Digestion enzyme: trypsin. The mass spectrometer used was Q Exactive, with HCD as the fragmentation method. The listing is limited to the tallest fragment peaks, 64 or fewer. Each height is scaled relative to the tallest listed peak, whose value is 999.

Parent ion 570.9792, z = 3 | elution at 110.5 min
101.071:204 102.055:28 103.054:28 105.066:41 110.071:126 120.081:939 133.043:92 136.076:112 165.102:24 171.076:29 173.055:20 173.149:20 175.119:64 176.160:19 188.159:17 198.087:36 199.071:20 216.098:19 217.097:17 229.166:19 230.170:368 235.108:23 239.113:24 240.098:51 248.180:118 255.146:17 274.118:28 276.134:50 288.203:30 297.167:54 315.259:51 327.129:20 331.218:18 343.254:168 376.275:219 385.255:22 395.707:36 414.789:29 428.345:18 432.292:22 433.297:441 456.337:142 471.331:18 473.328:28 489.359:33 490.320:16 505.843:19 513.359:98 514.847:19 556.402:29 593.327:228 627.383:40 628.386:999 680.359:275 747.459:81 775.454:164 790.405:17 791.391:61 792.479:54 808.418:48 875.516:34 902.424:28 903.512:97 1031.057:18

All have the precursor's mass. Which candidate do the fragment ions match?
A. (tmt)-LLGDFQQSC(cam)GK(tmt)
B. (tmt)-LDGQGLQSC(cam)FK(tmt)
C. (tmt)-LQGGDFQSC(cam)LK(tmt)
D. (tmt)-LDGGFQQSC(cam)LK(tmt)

Candidate A. Matching the b and y ions to the spectrum gives 12 for A, 2 for B, 3 for C and 3 for D.

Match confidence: 0.99
Identified fragments: y1 at 376.275; y2 at 433.297; y3 at 593.327; y3++ at 297.167; y4 at 680.359; y5 at 808.418; b1 at 343.254; b2 at 456.337; b3 at 513.359; b4 at 628.386; b5 at 775.454; b6 at 903.512; y5-H2O at 790.405; y5-NH3 at 791.391; y5-H2O++ at 395.707; a1 at 315.259; a2 at 428.345; a5 at 747.459; a6 at 875.516; int. GD at 173.055; int. QS-H2O at 198.087; int. QS at 216.098; int. FQ at 276.134; imm. Q at 101.071; imm. F at 120.081; imm. C(cam) at 133.043; cleaved tag at 230.170